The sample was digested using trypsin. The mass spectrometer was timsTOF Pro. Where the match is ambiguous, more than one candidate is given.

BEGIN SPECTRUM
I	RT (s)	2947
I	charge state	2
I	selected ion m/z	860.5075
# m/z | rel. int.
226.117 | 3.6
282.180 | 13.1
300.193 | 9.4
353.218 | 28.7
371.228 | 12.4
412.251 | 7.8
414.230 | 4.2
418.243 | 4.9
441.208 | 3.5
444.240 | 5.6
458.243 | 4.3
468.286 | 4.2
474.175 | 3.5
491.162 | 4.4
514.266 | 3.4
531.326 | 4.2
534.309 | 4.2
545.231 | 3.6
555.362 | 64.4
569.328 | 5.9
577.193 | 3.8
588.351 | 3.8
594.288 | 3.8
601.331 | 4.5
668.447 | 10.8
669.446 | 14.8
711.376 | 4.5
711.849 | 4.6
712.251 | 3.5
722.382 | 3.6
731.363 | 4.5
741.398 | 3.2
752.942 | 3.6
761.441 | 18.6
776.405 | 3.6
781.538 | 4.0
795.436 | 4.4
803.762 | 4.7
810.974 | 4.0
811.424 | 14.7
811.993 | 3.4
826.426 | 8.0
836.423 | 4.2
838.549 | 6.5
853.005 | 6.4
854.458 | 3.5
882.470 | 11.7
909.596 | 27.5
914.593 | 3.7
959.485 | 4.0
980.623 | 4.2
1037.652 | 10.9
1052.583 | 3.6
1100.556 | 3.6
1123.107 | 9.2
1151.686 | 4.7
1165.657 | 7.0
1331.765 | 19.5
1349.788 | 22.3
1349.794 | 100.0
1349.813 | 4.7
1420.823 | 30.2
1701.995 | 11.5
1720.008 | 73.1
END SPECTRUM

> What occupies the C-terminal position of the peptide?
R, that is, arginine.

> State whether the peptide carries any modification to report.
No reportable modification.

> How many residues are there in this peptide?
Residues: 18.

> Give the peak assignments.
  555.362 y5
  668.447 y6
  781.538 y7
  838.549 y8
  909.596 y9
  980.623 y10
  1037.652 y11
  1151.686 y12
  1349.788 y14
  1420.823 y15
  761.441 y16^2
  810.974 y17^2
  300.193 b3
  371.228 b4
  468.286 b5
  569.328 b6
  811.424 b9
  882.470 b10
  1052.583 b12
  1165.657 b13
  1331.765 y14-H2O
  282.180 b3-H2O
  353.218 b4-H2O
  722.382 b8-H2O
  1720.008 parent
  441.208 int(PTNGA)

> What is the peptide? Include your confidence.
VVTAPTNGAAGLIPAVLR (confidence 99%)

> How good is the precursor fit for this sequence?
The error is -2.2 ppm relative to the theoretical m/z of 860.5094.